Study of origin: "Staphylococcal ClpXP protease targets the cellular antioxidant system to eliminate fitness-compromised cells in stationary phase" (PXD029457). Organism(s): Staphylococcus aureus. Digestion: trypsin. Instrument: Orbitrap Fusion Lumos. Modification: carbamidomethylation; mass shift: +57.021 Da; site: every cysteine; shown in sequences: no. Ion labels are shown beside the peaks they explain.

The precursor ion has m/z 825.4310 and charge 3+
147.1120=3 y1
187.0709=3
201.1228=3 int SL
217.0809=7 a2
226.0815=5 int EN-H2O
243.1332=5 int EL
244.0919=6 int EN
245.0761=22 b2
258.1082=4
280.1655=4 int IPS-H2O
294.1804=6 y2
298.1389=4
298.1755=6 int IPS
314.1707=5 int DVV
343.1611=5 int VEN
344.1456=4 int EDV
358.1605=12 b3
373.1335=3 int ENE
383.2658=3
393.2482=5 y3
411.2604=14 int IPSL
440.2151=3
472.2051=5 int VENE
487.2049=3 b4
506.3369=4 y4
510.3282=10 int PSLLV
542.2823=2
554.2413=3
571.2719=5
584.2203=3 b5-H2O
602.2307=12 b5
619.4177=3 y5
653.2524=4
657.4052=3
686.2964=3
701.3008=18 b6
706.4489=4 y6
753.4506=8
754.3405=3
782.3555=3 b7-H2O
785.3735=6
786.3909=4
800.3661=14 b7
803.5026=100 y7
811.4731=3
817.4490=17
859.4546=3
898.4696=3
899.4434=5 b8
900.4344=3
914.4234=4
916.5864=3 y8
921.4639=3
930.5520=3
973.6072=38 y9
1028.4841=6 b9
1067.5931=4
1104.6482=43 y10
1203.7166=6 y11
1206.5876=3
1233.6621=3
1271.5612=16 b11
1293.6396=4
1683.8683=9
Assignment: DELEDVVVENEVMGIPSLLVFK
Probability: 0.99
Modified residues: none
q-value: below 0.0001
Precursor neutral mass: 2473.271 Da
Residues the ladder does not order: D1-E2, N10-E11